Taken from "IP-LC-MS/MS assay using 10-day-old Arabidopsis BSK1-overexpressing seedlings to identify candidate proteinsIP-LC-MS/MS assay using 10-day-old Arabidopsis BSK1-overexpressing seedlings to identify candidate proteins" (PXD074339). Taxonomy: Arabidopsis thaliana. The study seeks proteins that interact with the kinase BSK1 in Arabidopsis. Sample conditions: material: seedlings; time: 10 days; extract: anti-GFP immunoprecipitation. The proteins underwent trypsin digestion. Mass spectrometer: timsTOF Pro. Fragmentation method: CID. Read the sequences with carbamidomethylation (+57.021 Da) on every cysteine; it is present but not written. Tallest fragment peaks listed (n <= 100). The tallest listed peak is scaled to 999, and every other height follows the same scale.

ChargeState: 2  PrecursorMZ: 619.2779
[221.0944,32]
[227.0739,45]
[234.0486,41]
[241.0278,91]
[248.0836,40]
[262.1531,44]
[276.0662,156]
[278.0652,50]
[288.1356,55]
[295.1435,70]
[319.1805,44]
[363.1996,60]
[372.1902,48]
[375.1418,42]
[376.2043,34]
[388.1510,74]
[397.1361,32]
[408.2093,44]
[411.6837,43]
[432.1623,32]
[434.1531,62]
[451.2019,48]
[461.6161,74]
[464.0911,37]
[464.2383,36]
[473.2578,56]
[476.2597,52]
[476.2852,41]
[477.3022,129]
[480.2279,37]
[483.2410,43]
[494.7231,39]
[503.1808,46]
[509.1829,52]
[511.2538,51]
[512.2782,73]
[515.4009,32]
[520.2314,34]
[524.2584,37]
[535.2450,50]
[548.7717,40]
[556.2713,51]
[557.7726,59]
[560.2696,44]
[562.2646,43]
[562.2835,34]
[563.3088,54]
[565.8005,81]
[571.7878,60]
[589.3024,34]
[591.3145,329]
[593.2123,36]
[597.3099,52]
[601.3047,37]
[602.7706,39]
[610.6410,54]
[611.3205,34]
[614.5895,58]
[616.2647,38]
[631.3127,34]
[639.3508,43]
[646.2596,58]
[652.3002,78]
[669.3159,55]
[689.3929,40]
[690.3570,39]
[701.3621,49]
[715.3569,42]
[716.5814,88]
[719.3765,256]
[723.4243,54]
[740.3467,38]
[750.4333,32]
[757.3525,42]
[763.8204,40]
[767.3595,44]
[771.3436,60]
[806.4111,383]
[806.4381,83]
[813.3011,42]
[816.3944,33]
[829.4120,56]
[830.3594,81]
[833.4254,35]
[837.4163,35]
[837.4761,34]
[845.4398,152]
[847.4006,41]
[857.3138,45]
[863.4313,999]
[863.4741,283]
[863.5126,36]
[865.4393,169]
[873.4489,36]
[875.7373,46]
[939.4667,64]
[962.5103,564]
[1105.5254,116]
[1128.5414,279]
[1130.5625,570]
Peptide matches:
#1 DCVGSQDLTSR: 0.99
Modifications: only the fixed ones | Monoisotopic mass: 1236.5405 Da | Share of listed intensity explained: 36% | Measured neutral mass: 1236.541 Da
Peaks accounted for: y2 262.1531; y3 363.1996; y4 476.2852; y5 591.3145; y6 719.3765; y7 806.4111; y8 863.4313; y9 962.5103; b2 276.0662; b3 375.1418; b4 432.1623; y6-18 701.3621; VGSQ internal 372.1902; GSQD internal 388.1510